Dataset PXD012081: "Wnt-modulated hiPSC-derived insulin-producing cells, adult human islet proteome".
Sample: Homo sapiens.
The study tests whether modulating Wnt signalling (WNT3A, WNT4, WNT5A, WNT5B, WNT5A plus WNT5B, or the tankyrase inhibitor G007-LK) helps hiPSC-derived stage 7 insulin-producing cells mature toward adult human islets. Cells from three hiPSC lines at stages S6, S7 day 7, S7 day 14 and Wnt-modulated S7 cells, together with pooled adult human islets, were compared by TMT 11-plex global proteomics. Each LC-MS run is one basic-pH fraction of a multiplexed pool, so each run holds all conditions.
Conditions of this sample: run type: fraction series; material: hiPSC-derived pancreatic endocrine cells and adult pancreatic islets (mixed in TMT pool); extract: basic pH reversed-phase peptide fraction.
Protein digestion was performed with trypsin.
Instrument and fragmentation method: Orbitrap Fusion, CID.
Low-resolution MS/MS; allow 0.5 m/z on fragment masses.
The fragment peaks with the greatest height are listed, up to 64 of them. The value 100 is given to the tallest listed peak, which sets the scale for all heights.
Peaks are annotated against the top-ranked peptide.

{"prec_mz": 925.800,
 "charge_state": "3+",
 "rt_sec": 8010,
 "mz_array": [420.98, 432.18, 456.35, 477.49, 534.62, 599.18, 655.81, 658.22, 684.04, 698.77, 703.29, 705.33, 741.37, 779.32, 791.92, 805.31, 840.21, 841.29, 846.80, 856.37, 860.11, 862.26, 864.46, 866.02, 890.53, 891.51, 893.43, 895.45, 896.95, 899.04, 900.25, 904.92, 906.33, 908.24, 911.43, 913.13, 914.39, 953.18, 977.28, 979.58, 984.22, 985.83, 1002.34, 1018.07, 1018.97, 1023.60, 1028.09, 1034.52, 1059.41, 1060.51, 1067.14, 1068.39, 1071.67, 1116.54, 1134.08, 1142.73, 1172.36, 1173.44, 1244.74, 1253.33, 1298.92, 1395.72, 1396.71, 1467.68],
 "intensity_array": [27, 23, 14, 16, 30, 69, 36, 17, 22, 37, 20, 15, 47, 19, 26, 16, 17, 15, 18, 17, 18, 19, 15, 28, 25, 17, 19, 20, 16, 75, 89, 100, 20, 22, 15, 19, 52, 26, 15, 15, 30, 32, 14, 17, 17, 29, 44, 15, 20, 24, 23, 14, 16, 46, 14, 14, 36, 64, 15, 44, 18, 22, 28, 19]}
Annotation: y_3 (432.18); y_5 (658.22); y_6 (805.31); y_11^2+ (705.33); b_5 (703.29); b_6^2+ (420.98); b_7^2+ (477.49); b_8^2+ (534.62); b_9^2+ (599.18); b_10^2+ (655.81); b_11^2+ (684.04); b_12^2+ (741.37); b_16^2+ (985.83); b_17^2+ (1059.41); b_18^2+ (1116.54); b_19^2+ (1172.36)
Peptide: [TMT6plex]-DTGTVHLNELGNTQNFM[Oxidation]LLC[Carbamidomethyl]PR
Estimated probability: 99%
Elemental formula: C115[13C]4H192N33[15N]O38S2
Monoisotopic mass: 2774.3683 Da
Matched intensity: 27%
Bond coverage: 12 of 21
Precursor neutral mass: 2774.378 Da
Residues whose order the peaks leave open: D1-V5, T13-F16, C20-R22